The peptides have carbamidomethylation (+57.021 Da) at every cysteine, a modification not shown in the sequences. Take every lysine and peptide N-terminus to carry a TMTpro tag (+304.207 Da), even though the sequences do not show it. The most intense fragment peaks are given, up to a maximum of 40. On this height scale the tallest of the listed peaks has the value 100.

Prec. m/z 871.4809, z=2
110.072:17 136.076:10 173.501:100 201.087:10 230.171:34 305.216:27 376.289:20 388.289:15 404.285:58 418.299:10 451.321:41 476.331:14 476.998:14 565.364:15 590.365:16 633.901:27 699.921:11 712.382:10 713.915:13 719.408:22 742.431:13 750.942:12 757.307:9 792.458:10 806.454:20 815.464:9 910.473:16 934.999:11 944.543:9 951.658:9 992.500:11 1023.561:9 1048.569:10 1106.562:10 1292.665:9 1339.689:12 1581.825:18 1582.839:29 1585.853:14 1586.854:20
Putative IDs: {"VWELGGCANK": 0.99}
Modifications: only the fixed ones | Share of listed intensity explained: 31% | Backbone bonds with an ion: 7 of 9 | Protein: Signal recognition particle receptor subunit alpha (Srpra, Q9DBG7) | Measured neutral mass: 1740.947 Da | Stretches of unproven order: G5-C7
Assigned peaks:
tag ion: 305.216
a1: 376.289
b1: 404.285
y1: 451.321
y2: 565.364
b2: 590.365
b3: 719.408
y6: 910.473
y7: 1023.561
b7: 1106.562

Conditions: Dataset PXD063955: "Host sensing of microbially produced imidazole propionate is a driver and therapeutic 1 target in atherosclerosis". The sample was taken from Mus musculus. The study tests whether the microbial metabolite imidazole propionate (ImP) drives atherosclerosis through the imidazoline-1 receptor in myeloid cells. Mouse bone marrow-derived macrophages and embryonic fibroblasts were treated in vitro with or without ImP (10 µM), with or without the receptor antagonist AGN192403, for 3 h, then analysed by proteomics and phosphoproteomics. Digest: trypsin. Peptides were fragmented with HCD and the spectra were recorded on Orbitrap Fusion.